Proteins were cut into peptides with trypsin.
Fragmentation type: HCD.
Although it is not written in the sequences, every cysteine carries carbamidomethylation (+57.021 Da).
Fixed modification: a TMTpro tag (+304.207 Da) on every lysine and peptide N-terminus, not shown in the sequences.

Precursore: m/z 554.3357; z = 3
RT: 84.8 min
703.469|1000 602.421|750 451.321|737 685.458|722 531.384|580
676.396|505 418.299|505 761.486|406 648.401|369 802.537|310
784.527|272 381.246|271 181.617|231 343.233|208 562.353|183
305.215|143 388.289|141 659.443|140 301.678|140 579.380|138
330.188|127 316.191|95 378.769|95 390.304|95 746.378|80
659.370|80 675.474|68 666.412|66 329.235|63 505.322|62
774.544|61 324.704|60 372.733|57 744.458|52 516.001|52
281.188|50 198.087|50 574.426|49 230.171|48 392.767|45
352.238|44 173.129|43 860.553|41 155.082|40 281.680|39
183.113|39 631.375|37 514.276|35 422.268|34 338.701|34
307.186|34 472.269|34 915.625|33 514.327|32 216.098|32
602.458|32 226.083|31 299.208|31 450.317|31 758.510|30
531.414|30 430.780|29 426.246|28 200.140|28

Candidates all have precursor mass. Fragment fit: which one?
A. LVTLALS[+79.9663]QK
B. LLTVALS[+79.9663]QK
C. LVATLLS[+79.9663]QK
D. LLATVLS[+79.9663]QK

Choose D, LLATVLS[+79.9663]QK. Ion matches (b and y): 6 for A, 7 for B, 6 for C and 9 for D.

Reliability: almost certain, 99%
Assigned peaks:
281.68: y2-NH3++
305.22: tag ion
324.70: y3-H3PO4++
381.25: y4-H3PO4++
390.30: a1
418.30: b1
430.78: y5-H3PO4++
451.32: y1
531.38: b2
562.35: y2-NH3
574.43: a3
579.38: y2
602.42: b3
648.40: y3-H3PO4
675.47: a4
685.46: b4-H2O
703.47: b4
746.38: y3
761.49: y4-H3PO4
774.54: a5
784.53: b5-H2O
802.54: b5
860.55: y5-H3PO4
915.63: b6